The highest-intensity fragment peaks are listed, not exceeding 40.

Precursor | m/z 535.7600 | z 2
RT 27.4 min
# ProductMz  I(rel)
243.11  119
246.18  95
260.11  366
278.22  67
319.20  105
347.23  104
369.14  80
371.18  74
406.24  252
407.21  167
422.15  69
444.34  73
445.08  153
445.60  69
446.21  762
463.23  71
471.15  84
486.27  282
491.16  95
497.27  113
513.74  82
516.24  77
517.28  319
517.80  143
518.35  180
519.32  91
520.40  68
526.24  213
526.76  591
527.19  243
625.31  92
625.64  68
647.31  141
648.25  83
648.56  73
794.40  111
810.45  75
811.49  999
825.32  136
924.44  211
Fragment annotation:
y_2 246.18
y_4 497.27
y_5 625.31
y_6 811.49
y_6^2 406.24
y_7^2 486.27
b_2 260.11
b_3 446.21
b_6 825.32
b_7 924.44
y_6-17 794.40
b_2-17 243.11
p-18^2 526.76
Sequences that fit: {"VC[Carbamidomethyl]WQNHVK": "99%"}
PTMs: carbamidomethylation on C2
Precursor error: -6.8 ppm
Share of listed intensity explained: 57%
Bond coverage: 6 of 7
Source protein: 60S ribosomal protein L13 (AB1Y20_017154, A0AB34IBJ8)
Protein's organism: Prymnesium parvum
Neutral mass: 1069.505 Da
Order not fixed by the main ion series: N5-H6

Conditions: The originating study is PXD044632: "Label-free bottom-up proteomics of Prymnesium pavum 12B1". Source organism: Prymnesium parvum. Sample conditions: strain: 12B1; material: lyophilized cell pellet; extract: tryptic peptides (urea/SDS lysate). Proteolytic enzyme: trypsin. Fragment spectra were generated by CID and measured on Orbitrap Fusion. Fragments were measured at unit resolution, so match them within 0.5 m/z.